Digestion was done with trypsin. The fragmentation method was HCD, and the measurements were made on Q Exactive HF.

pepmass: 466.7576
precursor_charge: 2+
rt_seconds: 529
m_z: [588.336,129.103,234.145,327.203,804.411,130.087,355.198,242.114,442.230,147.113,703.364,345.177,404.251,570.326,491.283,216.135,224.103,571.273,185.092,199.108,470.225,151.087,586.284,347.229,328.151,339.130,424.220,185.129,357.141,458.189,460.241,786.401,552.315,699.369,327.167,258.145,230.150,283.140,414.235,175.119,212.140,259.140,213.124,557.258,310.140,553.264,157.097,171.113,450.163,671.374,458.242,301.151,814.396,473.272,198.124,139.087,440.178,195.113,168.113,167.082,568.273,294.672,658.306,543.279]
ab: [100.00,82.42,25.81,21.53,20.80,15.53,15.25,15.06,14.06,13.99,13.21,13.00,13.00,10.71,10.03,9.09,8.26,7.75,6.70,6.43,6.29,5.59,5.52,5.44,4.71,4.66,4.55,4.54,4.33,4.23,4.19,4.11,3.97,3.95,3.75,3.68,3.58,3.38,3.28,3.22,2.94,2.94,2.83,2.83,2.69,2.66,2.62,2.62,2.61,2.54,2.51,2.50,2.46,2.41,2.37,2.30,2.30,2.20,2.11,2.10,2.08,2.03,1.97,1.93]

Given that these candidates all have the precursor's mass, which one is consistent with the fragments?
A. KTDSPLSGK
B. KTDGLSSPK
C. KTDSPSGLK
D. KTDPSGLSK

Pick D, KTDPSGLSK. How many b and y ions does each candidate match? 9 for A, 9 for B, 9 for C and 15 for D.

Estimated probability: 99%
Fragment assignments:
y1-18: 129.10
y1-17: 130.09
y1: 147.11
int. PS-28: 157.10
int. PS-18: 167.08
int. GL: 171.11
int. PS: 185.09
b2-18: 212.14
b2-17: 213.12
y2-18: 216.14
int. PSG-18: 224.10
b2: 230.15
y2: 234.15
int. PSG: 242.11
int. SGL: 258.15
y6^2+: 294.67
b3-18: 327.17
b3-17: 328.15
b3: 345.18
y3: 347.23
int. PSGL: 355.20
int. DPSG: 357.14
y4: 404.25
a4: 414.24
b4-18: 424.22
b4: 442.23
precursor-17^2+: 458.24
y5-18: 473.27
y5: 491.28
b6-18: 568.27
y6-18: 570.33
b6: 586.28
y6: 588.34
a7: 671.37
b7: 699.37
y7: 703.36
b8: 786.40
y8: 804.41